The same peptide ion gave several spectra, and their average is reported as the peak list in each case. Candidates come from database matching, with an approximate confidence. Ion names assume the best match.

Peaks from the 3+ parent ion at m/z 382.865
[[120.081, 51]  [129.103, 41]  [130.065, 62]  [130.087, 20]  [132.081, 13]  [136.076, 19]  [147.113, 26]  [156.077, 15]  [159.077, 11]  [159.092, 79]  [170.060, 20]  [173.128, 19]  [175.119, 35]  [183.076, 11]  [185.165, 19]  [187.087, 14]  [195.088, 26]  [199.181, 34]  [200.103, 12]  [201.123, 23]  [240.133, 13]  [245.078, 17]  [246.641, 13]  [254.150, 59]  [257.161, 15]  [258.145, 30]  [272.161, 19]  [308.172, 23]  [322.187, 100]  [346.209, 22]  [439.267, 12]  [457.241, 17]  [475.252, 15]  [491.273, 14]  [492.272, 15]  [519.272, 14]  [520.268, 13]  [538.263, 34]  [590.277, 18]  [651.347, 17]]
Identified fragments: 129.10 [y1-H2O], 130.09 [y1-NH3], 147.11 [y1], 159.08 [b2], 159.09 [imm. W], 254.15 [b3-H2O], 257.16 [y2-H2O], 258.15 [y2-NH3], 272.16 [b3], 346.21 [y3], 457.24 [y4-H2O], 475.25 [y4], 590.28 [y5]
First choice: ASLVWDEAQK (confident, 99%)
Monoisotopic mass: 1145.5717 Da
Cleavages seen: 6 of 9
From protein: Catalase HPII (katE, P21179)
Taxon: Escherichia coli
Residues whose order the peaks leave open: A1-S2, V4-W5, A8-Q9

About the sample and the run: Biological source: Escherichia coli. Fragmentation by HCD.